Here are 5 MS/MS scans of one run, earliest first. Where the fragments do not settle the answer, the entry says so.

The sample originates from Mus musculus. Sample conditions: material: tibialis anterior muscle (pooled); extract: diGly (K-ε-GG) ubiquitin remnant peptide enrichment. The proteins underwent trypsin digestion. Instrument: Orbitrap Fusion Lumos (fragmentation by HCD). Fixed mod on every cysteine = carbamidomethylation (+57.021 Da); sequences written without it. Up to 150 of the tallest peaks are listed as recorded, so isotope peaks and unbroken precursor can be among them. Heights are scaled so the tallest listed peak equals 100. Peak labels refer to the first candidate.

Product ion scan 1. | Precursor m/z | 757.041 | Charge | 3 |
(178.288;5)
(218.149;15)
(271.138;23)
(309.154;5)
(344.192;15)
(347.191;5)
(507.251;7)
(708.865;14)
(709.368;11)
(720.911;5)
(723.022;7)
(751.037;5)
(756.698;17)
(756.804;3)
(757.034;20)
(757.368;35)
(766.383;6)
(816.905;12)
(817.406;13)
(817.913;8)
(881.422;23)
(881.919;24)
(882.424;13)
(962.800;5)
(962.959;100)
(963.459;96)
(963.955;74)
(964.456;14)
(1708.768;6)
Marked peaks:
218.149 y2 +AK
347.191 y3 +E
708.865 y12++
766.383 y13++ +D
816.905 y14++ +T
881.422 y15++ +E
962.959 y16++ +Y
723.022 y17+++ +K[GG]
344.192 b2 +TK[GG]
507.251 b3 +Y
751.037 precursor-NH3+++
756.698 precursor+++
709.368 y12++ isotope
757.034 precursor+++ isotope
757.368 precursor+++ 2nd isotope
817.406 y14++ isotope
817.913 y14++ 2nd isotope
881.919 y15++ isotope
882.424 y15++ 2nd isotope
963.459 y16++ isotope
963.955 y16++ 2nd isotope
964.456 y16++ 3rd isotope
Likeliest peptide: TK[GG]YETDAIQRTEELEEAK picked at isotope +1
Match confidence: strong
Calculated mass: 2267.0917 Da | Matched intensity: 91%

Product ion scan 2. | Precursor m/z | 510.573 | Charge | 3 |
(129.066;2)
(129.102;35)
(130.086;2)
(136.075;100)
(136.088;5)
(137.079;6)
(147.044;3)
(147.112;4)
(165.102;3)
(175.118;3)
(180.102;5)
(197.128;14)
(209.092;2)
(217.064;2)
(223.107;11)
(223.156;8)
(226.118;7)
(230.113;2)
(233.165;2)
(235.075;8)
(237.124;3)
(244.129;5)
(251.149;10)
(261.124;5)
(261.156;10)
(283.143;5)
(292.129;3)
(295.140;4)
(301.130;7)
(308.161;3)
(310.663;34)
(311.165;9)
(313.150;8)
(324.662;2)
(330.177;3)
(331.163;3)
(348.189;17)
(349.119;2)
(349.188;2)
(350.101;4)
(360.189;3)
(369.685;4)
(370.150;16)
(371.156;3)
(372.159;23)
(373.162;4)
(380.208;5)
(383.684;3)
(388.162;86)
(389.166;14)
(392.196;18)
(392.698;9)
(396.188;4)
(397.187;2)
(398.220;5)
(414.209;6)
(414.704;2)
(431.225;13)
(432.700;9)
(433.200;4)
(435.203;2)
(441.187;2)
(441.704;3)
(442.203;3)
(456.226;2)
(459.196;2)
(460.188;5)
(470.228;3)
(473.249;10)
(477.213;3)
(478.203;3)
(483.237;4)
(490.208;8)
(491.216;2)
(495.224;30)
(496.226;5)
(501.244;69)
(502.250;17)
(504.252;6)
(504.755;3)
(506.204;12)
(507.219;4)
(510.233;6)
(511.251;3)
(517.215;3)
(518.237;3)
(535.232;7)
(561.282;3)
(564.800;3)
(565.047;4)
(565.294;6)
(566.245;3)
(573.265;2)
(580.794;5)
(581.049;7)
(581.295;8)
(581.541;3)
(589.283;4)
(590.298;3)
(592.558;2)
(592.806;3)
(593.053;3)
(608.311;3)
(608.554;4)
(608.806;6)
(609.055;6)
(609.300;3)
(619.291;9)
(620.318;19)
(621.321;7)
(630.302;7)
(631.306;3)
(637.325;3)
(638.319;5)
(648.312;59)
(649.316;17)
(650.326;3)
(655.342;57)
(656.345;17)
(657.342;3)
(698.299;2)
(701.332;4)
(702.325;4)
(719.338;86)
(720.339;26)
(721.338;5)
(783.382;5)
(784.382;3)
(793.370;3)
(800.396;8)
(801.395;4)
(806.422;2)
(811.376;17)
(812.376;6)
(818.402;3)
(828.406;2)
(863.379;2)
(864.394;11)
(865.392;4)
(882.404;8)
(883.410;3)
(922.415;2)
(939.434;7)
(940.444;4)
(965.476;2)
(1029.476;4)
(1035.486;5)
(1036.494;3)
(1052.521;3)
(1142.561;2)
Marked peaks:
147.112 y1 +K
261.156 y2 +N
348.189 y3 +S
495.224 y4 +M[Oxidation]
608.311 y5 +I
719.338 y6 +Q[Ammonia-loss]
882.404 y7 +Y
441.704 y7++
1029.476 y8 +F
1142.561 y9 +I
388.162 b3 +SYH
501.244 b4 +I
648.312 b5 +F
324.662 b5++
811.376 b6 +Y
922.415 b7 +Q[Ammonia-loss]
1035.486 b8 +I
129.102 y1-H2O
130.086 y1-NH3
244.129 y2-NH3
330.177 y3-H2O
331.163 y3-NH3
431.225 y4-CH4SO
477.213 y4-H2O
478.203 y4-NH3
590.298 y5-H2O
655.342 y6-CH4SO
701.332 y6-H2O
818.402 y7-CH4SO
864.394 y7-H2O
432.700 y7-H2O++
965.476 y8-CH4SO
370.150 b3-H2O
483.237 b4-H2O
630.302 b5-H2O
793.370 b6-H2O
223.107 a2
473.249 a4
620.318 a5
783.382 a6
217.064 int. M[Oxidation]S-H2O
223.156 int. HI-CO
235.075 int. M[Oxidation]S
251.149 int. HI
301.130 int. YH
349.119 int. M[Oxidation]SN
372.159 int. Q[Ammonia-loss]IM[Oxidation]
398.220 int. HIF
561.282 int. YHIF
136.075 Y immonium
137.079 Y immonium isotope
349.188 y3 isotope
371.156 b3-H2O isotope
373.162 int. Q[Ammonia-loss]IM[Oxidation] isotope
389.166 b3 isotope
433.200 y7-H2O++ isotope
442.203 y7++ isotope
496.226 y4 isotope
502.250 b4 isotope
621.321 a5 isotope
631.306 b5-H2O isotope
649.316 b5 isotope
656.345 y6-CH4SO isotope
720.339 y6 isotope
721.338 y6 2nd isotope
784.382 a6 isotope
812.376 b6 isotope
865.392 y7-H2O isotope
883.410 y7 isotope
1036.494 b8 isotope
Likeliest peptide: SYHIFYQ[Ammonia-loss]IM[Oxidation]SNK
Match confidence: moderate

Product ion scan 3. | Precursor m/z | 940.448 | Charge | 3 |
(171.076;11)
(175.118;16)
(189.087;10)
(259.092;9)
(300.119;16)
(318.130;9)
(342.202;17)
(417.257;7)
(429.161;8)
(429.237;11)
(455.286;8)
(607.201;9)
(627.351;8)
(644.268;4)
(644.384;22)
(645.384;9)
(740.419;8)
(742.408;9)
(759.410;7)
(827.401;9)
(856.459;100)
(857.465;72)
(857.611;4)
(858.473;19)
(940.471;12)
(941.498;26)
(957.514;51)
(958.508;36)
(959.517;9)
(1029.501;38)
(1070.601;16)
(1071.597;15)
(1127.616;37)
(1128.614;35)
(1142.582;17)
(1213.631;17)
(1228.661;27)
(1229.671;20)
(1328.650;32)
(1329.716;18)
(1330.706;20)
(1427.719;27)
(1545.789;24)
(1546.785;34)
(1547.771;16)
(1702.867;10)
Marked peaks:
175.118 y1 +R
417.257 y2 +K[GG]
644.384 y4 +QV
759.410 y5 +D
856.459 y6 +P
957.514 y7 +T
1070.601 y8 +L
1127.616 y9 +G
1228.661 y10 +T
1329.716 y11 +T
1545.789 y13 +SE
189.087 b2 +ST
318.130 b3 +E
607.201 b5 +EC
627.351 y4-NH3
171.076 b2-H2O
300.119 b3-H2O
429.161 b4-H2O
259.092 int. EE
645.384 y4 isotope
857.465 y6 isotope
858.473 y6 2nd isotope
1071.597 y8 isotope
1128.614 y9 isotope
1229.671 y10 isotope
1546.785 y13 isotope
Likeliest peptide: STEECLSYFGVSETTGLTPDQVK[GG]R picked at isotope +1
Match confidence: very strong
Calculated mass: 2817.3127 Da | Matched intensity: 65% | Protein: Sarcoplasmic/endoplasmic reticulum calcium ATPase 1 (Atp2a1, Q8R429)

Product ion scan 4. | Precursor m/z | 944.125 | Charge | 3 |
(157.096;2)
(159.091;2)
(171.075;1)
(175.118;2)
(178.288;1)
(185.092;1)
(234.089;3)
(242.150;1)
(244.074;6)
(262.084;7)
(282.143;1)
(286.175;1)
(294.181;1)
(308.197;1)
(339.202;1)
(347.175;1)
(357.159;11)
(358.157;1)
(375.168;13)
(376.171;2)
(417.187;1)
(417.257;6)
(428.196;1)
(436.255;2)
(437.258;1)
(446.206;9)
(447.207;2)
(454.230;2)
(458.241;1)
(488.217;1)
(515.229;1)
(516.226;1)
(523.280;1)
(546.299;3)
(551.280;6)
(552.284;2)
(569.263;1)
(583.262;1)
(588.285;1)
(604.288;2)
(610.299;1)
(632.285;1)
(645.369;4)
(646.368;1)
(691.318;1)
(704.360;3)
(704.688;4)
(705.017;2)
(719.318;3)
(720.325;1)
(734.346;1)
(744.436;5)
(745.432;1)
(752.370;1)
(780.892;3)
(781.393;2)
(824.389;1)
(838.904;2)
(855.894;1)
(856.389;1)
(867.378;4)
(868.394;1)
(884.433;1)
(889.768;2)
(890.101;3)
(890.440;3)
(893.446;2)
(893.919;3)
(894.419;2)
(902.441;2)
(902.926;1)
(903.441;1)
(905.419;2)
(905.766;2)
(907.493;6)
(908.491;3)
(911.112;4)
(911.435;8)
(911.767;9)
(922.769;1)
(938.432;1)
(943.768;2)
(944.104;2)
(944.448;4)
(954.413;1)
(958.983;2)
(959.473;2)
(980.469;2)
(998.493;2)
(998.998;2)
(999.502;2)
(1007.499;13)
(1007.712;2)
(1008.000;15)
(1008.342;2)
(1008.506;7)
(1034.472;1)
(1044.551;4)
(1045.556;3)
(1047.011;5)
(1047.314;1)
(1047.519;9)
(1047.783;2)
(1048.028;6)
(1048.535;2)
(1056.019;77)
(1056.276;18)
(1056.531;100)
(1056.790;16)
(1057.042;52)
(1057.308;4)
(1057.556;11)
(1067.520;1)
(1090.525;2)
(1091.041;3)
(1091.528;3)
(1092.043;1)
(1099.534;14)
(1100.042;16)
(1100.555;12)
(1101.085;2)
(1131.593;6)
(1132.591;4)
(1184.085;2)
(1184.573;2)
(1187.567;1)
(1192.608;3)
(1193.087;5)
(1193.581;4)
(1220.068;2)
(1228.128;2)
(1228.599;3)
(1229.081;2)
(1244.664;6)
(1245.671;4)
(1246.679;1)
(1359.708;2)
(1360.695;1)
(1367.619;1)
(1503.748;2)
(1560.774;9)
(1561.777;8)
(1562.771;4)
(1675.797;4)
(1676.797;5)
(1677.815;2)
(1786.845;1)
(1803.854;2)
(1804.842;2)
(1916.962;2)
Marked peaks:
175.118 y1 +R
417.257 y2 +K[GG]
546.299 y3 +E
645.369 y4 +V
744.436 y5 +V
907.493 y6 +Y
1044.551 y7 +H
1131.593 y8 +S
1244.664 y9 +I
1359.708 y10 +D
1503.748 y12 +GS
752.370 y12++
1560.774 y13 +G
780.892 y13++
1675.797 y14 +D
1803.854 y15 +Q
902.441 y15++
1916.962 y16 +L
958.983 y16++
1007.499 y17++ +P
1056.019 y18++ +P
1099.534 y19++ +S
1192.608 y20++ +W
1228.128 y21++ +A
262.084 b2 +CT
375.168 b3 +L
446.206 b4 +A
632.285 b5 +W
719.318 b6 +S
1786.845 y15-NH3
893.446 y15-H2O++
893.919 y15-NH3++
998.493 y17-H2O++
1047.011 y18-H2O++
1047.519 y18-NH3++
1090.525 y19-H2O++
1091.041 y19-NH3++
1184.085 y20-NH3++
244.074 b2-H2O
357.159 b3-H2O
428.196 b4-H2O
1034.472 b19-H2O++
234.089 a2
347.175 a3
604.288 a5
691.318 a6
157.096 int. SP-CO
185.092 int. SP
242.150 int. LQ
282.143 int. SPP
286.175 int. TLA
308.197 int. PPL
339.202 int. PLQ
436.255 int. PPLQ
454.230 int. PLQD
458.241 int. LAWS
551.280 int. PPLQD
159.091 W immonium
376.171 b3 isotope
437.258 int. PPLQ isotope
447.207 b4 isotope
552.284 int. PPLQD isotope
646.368 y4 isotope
720.325 b6 isotope
745.432 y5 isotope
781.393 y13++ isotope
894.419 y15-NH3++ isotope
908.491 y6 isotope
998.998 y17-H2O++ isotope
999.502 y17-H2O++ 2nd isotope
1008.000 y17++ isotope
1008.506 y17++ 2nd isotope
1045.556 y7 isotope
1048.028 y18-NH3++ isotope
1048.535 y18-NH3++ 2nd isotope
1100.042 y19++ isotope
1132.591 y8 isotope
1245.671 y9 isotope
1246.679 y9 2nd isotope
1561.777 y13 isotope
1562.771 y13 2nd isotope
1676.797 y14 isotope
Likeliest peptide: CTLAWSPPLQDGGSDISHYVVEK[GG]R picked at isotope +1
Match confidence: very strong
Calculated mass: 2828.3552 Da | Matched intensity: 53% | Protein: Titin (Ttn, A2ASS6)

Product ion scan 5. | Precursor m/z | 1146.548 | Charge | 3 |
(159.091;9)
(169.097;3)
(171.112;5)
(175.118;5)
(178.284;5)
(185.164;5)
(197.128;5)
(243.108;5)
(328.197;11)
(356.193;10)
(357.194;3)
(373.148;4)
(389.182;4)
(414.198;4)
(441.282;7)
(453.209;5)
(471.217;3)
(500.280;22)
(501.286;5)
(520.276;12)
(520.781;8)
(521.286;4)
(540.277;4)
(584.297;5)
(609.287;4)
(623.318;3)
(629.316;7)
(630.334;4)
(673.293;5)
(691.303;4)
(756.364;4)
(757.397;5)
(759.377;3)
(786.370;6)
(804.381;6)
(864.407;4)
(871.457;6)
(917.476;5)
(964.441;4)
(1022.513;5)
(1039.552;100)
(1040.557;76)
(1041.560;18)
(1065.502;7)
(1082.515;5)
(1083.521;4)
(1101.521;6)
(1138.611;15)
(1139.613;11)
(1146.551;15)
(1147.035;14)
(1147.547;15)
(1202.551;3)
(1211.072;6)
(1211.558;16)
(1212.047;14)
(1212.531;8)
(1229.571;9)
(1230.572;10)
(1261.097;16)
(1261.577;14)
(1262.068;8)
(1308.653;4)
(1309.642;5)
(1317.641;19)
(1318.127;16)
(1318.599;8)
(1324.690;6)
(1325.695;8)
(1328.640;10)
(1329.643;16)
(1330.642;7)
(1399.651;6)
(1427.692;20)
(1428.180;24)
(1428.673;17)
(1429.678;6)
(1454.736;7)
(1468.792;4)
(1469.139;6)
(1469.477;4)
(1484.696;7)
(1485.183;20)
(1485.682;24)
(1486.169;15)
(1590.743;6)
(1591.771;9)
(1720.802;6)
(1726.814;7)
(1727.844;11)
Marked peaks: none made
Likeliest peptide: none found